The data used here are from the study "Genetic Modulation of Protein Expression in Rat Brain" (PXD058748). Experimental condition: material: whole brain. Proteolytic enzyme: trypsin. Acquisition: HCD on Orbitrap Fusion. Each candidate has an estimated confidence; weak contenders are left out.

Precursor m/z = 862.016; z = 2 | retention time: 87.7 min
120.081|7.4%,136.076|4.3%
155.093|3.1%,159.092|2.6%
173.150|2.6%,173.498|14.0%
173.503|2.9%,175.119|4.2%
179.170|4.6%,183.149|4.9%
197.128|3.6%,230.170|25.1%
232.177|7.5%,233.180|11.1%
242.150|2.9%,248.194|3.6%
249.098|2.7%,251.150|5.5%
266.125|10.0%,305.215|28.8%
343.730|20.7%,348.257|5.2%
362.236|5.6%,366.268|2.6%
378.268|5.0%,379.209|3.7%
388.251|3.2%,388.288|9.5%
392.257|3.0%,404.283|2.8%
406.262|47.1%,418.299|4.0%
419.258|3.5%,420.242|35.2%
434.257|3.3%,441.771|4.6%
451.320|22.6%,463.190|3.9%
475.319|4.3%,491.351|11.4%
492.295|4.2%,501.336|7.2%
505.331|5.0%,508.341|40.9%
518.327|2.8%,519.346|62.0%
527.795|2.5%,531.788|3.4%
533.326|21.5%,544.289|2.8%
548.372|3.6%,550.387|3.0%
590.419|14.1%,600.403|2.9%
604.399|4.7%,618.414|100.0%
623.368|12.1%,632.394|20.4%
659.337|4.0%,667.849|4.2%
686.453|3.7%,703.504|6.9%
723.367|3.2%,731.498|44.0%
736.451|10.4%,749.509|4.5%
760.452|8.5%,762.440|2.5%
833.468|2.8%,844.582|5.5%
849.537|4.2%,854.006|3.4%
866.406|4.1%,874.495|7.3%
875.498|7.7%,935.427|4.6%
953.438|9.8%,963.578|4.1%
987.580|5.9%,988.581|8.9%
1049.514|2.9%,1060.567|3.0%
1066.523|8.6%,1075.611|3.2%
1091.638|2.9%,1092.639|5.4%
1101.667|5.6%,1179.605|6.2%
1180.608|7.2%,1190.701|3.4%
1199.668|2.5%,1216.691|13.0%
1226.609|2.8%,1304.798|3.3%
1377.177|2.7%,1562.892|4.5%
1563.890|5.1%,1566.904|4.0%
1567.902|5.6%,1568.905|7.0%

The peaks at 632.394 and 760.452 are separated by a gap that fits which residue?
With a residue mass of 128.059, glutamine (Q) matches the gap of 128.058.

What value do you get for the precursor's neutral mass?
Using (m/z − 1.00728) × 2, the mass is 1722.017 Da.

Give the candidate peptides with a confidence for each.
- [+304.2071]-DLVQNLLDGK[+304.2071] | very strong

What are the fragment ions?
508.341 y2 | 420.242 b1 | 305.215 intact tag | 451.320 y1 | 533.326 b2 | 632.394 b3 | 623.368 y3 | 736.451 y4 | 760.452 b4 | 875.498 b5 isotope | 874.495 b5 | 987.580 b6 | 505.331 a2 | 604.399 a3 | 849.537 y5 | 963.578 y6 | 1190.701 y8 | 1091.638 y7

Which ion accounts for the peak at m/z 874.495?
m/z 874.495 represents b5, namely the first 5 residues (DLVQN), charge 1+.

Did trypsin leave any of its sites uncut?
Zero missed sites.

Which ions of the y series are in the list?
y1, y2, y3, y4, y5, y6, y7 and y8.